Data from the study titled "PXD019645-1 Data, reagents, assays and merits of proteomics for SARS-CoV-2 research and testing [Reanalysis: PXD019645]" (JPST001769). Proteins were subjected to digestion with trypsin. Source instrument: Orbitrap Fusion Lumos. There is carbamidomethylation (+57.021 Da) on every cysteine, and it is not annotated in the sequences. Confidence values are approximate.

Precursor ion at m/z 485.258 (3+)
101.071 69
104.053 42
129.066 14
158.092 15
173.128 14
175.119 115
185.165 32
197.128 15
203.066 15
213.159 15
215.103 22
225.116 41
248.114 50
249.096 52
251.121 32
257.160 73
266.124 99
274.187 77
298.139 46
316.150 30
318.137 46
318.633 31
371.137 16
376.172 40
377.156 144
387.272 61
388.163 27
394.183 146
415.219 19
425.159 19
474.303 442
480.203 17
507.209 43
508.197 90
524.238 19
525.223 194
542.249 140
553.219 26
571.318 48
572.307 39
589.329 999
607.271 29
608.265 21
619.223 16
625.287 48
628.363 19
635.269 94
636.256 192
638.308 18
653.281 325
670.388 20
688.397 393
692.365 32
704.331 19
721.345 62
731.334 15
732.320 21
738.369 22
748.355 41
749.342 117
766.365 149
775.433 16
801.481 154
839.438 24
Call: QHQMQLVDSIVR [99%]
Calculated mass: 1452.7507 Da
Matched intensity: 88%
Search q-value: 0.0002
Order not shown by the fragments: Q1-H2
Identified fragments: 589.329: y5+, 474.303: y4+, 688.397: y6+, 653.281: b5+, 525.223: b4+, 636.256: b5-NH3+, 801.481: y7+, 766.365: b6+, 394.183: b3+, 377.156: b3-NH3+, 749.342: b6-NH3+, 175.119: y1+, 266.124: b2+, 635.269: b5-H2O+, 508.197: b4-NH3+, 274.187: y2+, 257.160: y2-NH3+, 101.071: a1+, 387.272: y3+, 249.096: b2-NH3+, 248.114: b2-H2O+, 571.318: y5-H2O+, 625.287: a5+, 298.139: int DSI-H2O, 318.137: b5-H2O++, 507.209: b4-H2O+, 104.053: immonium M, 748.355: b6-H2O+, 376.172: b3-H2O+, 572.307: y5-NH3+, 185.165: int LV-CO, 318.633: b5-NH3++, 316.150: int DSI, 388.163: int QMQ, 738.369: a6+, 215.103: int VD, 670.388: y6-H2O+, 415.219: int LVDS, 203.066: int DS, 158.092: y1-NH3+, 213.159: int LV